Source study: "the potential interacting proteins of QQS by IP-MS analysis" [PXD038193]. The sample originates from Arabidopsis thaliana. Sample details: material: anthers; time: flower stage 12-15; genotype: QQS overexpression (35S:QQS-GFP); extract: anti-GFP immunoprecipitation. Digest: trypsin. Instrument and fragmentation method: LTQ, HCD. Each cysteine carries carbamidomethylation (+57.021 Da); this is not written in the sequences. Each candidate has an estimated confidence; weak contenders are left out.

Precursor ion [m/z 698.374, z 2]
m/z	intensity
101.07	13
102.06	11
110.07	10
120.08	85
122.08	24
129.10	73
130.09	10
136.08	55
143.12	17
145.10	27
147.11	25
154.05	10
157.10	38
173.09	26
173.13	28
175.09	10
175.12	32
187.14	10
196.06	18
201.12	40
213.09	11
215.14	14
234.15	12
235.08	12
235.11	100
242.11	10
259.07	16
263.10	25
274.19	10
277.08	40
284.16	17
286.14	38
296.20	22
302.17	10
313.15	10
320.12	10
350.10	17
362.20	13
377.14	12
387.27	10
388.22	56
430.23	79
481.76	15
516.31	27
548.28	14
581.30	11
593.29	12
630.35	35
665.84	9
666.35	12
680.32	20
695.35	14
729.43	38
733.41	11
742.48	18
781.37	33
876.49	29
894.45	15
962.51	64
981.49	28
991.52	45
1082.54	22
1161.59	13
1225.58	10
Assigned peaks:
| m/z | ion |
|---|---|
| 147.11 | y1+ |
| 430.23 | y4+ |
| 593.29 | y5+ |
| 680.32 | y6+ |
| 781.37 | y7+ |
| 894.45 | y8+ |
| 981.49 | y9+ |
| 1082.54 | y10+ |
| 201.12 | b2+ |
| 129.10 | y1-H2O+ |
| 130.09 | y1-NH3+ |
| 296.20 | b3-H2O+ |
| 173.13 | a2+ |
| 284.16 | internal SLT-H2O |
| 302.17 | internal SLT |
| 102.06 | Imm-E |
| 136.08 | Imm-Y |
Peptide call: ISLTSLTSYPGEK (confidence 0.99)
Share of listed intensity explained: 31%
Bonds covered: 9 of 12
Precursor neutral mass: 1394.733 Da
Order taken from the database: I1-S2, P10-E12
Probable second peptide in the scan: TASM[Oxidation]DFVNELVR/2 at m/z 699.34, with b2+ 173.09, y1+ 175.12, y2+ 274.19, y3+ 387.27, y4+ 516.31, y5+ 630.35, y6+ 729.43, y7+ 876.49, y8+ 991.52, y10+ 1225.58